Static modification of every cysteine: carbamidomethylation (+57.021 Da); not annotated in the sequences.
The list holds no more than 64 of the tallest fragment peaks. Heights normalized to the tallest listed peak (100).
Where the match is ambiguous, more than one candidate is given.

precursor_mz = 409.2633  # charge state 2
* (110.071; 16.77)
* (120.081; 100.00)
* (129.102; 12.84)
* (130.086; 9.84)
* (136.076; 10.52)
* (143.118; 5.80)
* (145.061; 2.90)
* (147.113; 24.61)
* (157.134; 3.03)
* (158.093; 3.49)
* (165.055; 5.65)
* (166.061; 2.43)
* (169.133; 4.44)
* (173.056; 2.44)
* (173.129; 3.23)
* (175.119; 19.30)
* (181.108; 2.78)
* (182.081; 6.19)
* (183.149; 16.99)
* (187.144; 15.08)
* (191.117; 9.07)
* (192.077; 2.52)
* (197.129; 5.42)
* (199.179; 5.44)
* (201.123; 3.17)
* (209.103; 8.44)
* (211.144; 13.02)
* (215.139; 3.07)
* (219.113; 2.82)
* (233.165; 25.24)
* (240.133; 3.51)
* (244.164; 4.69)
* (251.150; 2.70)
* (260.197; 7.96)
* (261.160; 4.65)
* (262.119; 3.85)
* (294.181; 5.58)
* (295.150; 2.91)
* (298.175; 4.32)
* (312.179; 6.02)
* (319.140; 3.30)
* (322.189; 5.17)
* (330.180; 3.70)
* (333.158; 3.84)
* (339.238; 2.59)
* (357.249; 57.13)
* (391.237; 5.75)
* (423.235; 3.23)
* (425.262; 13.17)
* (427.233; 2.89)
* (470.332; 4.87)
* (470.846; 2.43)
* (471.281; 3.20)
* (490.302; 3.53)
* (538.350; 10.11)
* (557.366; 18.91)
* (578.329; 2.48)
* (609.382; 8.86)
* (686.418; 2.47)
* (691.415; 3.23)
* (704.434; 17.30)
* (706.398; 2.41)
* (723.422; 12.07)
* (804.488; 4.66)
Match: LSFIIPK
P(correct): 0.50
Next best: LSFILPK 0.50
These differ only by I and L, which have the same mass.
Ions assigned for the first candidate: {"imm(F)": 120.081, "y1-H2O": 129.102, "y1-NH3": 130.086, "y1": 147.113, "a2": 173.129, "b2": 201.123, "y2": 244.164, "b3-H2O": 330.180, "y3-H2O": 339.238, "y3": 357.249, "y4": 470.332, "y6-H2O": 686.418, "y6": 704.434}
Further peaks fit a co-eluting peptide: DGLAFNALIHR (3+), giving b2 173.056, y1 175.119, y2 312.179, y3 425.262, y4 538.350, y5 609.382, y6 723.422

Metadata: The sample comes from Mus musculus. The protease here was trypsin. MS2 spectra: HCD, acquired on Orbitrap Exploris 480.